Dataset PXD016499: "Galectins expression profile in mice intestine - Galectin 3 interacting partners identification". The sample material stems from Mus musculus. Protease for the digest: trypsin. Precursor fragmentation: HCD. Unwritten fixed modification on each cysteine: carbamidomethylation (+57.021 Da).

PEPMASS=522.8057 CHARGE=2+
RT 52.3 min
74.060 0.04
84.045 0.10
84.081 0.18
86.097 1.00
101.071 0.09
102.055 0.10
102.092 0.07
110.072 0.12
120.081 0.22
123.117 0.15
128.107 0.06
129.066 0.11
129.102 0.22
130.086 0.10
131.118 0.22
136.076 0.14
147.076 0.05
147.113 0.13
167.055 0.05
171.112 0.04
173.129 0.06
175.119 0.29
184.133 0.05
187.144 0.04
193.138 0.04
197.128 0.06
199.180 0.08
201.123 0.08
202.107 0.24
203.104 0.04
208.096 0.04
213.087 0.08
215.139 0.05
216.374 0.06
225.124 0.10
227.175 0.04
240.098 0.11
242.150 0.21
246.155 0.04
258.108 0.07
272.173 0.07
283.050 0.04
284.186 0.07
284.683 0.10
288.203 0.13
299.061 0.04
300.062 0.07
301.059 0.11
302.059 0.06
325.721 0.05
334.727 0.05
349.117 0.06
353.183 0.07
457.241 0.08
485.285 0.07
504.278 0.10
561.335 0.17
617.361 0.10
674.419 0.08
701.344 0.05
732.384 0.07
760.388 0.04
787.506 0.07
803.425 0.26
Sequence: KLADEVITR (80%) or something else (20%)
Neutral mass: 1043.597 Da
Fragment annotation:
74.06: imm T
84.05: imm E-H2O
84.08: imm K-NH3
86.10: imm L/I
102.06: imm E
175.12: y(1)
617.36: y(5)
732.38: y(6)
803.43: y(7)